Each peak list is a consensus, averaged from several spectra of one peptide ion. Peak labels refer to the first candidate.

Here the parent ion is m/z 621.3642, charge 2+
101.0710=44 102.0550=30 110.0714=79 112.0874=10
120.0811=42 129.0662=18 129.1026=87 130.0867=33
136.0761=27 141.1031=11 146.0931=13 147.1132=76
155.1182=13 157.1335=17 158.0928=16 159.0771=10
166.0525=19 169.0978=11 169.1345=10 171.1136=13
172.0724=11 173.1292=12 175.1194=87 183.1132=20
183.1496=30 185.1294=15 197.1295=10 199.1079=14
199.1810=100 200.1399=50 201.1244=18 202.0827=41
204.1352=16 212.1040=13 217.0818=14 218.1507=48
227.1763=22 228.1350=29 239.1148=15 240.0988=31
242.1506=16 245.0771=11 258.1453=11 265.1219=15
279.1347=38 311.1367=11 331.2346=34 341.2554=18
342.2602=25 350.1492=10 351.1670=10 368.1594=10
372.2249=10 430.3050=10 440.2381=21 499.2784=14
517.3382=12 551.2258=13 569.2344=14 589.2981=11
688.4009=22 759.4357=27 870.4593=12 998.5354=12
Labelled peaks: a2+ at 199.1810; y1-H2O+ at 129.1026; y1+ at 147.1132; y2-H2O+ at 200.1399; y2+ at 218.1507; imm. Q at 101.0710; y3+ at 331.2346; y1-NH3+ at 130.0867; y8+ at 759.4357; b2+ at 227.1763; y7+ at 688.4009; y2-NH3+ at 201.1244; y10-H2O++ at 499.2784; y10-NH3+ at 998.5354; y5+ at 517.3382; y4+ at 430.3050
Sequence: IIQQAGNSVLAK (99%)
Elemental formula: C54H96N16O17 | Calculated monoisotopic mass: 1240.7139 Da | Explained intensity: 39% | Bond coverage: 8 of 11 | From protein: Flagellin (fliC, P04949) | Residues: 473-484 | Protein's organism: Escherichia coli | Order not shown by the fragments: G6-N7

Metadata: The analysed material came from Escherichia coli. Peptides were fragmented with HCD.